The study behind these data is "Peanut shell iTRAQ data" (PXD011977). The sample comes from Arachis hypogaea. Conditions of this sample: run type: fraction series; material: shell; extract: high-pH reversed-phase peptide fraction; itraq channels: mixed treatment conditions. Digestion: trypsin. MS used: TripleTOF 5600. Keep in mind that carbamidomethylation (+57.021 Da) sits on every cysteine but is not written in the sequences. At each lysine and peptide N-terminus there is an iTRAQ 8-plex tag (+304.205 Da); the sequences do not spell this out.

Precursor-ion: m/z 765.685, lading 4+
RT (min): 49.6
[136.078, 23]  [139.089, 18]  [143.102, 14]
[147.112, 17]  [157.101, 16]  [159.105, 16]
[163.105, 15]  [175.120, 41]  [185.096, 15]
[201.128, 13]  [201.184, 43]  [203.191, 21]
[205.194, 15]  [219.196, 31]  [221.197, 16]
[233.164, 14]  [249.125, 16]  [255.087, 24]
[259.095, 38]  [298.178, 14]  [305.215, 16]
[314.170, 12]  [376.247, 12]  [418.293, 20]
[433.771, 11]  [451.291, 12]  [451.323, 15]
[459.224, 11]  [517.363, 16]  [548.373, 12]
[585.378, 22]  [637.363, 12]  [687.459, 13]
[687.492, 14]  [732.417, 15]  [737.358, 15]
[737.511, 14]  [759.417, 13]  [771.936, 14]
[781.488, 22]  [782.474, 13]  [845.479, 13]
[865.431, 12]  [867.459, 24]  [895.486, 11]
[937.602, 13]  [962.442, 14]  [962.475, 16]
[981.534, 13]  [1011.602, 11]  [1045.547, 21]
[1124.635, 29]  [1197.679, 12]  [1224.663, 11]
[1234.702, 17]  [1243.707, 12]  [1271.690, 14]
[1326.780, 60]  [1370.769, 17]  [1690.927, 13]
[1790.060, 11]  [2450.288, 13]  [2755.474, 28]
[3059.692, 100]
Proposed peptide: KEEEFVFTDIFERPVPSLLR
Estimated confidence: 0.99
Competing matches: none
PTMs: only the fixed ones; Chemical formula: C128[13C]14H223N33[15N]2O39; Calculated mass: 3058.6953 Da; Matched intensity: 37%; Bonds covered: 11 of 19; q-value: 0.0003; Measured neutral mass: 3058.711 Da; Order not fixed by the main ion series: T8-D9, I10-E12, P14-V15, P16-L19
Peak identities: 3059.69 [precursor], 1326.78 [y11], 175.12 [y1], 1124.64 [b4], 2755.47 [b18-NH3], 867.46 [b9 2+], 585.38 [y5], 781.49 [y7], 1370.77 [b6], 771.94 [y13 2+], 737.51 [b1], 1271.69 [b5], 937.60 [y8], 845.48 [y14 2+], 759.42 [b7 2+], 1243.71 [a5], 433.77 [b2 2+]